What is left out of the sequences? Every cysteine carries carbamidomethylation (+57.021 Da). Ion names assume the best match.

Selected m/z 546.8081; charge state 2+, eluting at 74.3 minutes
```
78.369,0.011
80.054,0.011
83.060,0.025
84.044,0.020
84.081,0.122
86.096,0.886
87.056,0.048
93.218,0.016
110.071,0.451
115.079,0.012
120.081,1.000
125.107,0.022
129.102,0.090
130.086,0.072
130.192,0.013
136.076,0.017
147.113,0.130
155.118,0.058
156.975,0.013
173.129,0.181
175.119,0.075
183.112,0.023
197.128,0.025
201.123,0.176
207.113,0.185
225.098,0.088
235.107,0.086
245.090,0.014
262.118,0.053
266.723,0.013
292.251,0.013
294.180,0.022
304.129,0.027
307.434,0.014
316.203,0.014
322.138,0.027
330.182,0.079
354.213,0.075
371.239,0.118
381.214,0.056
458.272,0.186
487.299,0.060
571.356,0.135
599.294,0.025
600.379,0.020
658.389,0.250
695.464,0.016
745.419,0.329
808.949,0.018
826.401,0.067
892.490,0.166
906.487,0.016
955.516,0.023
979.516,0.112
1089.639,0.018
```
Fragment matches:
86.096,Imm-L/I
120.081,Imm-F
173.129,a(2)
175.119,y(1)
183.112,b(2)-H2O
197.128,internal PV
201.123,b(2)
207.113,internal SF-CO
235.107,internal SF
304.129,internal SFS-H2O
322.138,internal SFS
330.182,b(3)-H2O
354.213,y(3)-NH3
371.239,y(3)
458.272,y(4)
571.356,y(5)
658.389,y(6)
745.419,y(7)
892.490,y(8)
979.516,y(9)
Suggested sequence: LSFSSLSPVR
Assignment confidence: 99%
Competing matches: nothing close
Modifications: none; Calculated monoisotopic mass: 1091.5975 Da; Cleavages seen: 8 of 9; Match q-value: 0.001; Order taken from the database: P8-V9

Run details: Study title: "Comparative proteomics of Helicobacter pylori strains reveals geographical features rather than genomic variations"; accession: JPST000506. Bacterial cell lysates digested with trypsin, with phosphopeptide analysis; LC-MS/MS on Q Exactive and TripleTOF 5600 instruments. The protease here was trypsin.